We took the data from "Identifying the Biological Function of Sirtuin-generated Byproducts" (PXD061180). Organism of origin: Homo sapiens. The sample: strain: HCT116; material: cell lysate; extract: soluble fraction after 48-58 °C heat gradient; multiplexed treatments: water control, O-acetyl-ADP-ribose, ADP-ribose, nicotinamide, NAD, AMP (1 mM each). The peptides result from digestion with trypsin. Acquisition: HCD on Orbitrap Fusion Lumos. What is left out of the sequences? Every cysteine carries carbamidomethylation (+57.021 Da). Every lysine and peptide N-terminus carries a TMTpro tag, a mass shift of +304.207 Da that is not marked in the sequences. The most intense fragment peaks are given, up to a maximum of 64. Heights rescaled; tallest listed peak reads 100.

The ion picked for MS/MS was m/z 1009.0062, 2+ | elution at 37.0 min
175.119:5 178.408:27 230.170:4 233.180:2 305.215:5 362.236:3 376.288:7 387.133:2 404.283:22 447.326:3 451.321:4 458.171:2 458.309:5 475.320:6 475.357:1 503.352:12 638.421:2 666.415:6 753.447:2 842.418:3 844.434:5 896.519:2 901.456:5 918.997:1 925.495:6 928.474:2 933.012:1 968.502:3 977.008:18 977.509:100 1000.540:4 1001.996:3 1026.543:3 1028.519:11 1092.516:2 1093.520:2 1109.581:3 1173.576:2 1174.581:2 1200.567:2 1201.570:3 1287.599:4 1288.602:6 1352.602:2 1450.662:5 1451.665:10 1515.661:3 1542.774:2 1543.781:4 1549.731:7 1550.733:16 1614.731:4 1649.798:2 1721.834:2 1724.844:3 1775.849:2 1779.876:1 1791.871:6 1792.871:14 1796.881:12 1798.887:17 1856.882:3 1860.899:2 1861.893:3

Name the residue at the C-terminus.
R, that is, arginine.

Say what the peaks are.
y1 +R at 175.119; y4 +ALV at 458.309; y7 +PCE at 844.434; y9 +TM[Oxidation] at 1092.516; b1 +V at 404.283; b2 +V at 503.352; b3 +Y at 666.415; b4 +S at 753.447; b6 +GD at 925.495; b7 +T at 1026.543; b8 +M[Oxidation] at 1173.576; y9-CH4SO at 1028.519; y11-CH4SO at 1200.567; y12-CH4SO at 1287.599; y13-CH4SO at 1450.662; y14-CH4SO at 1549.731; b8-CH4SO at 1109.581; a1 at 376.288; a2 at 475.357; a3 at 638.421; prec-CH4SO 2+ at 977.008; tag ion at 305.215; y9 13C at 1093.520; b8 13C at 1174.581; y11-CH4SO 13C at 1201.570; y12-CH4SO 13C at 1288.602

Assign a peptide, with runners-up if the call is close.
VVYSGDTM[Oxidation]PCEALVR
Estimated probability: 99%
Also possible: n/a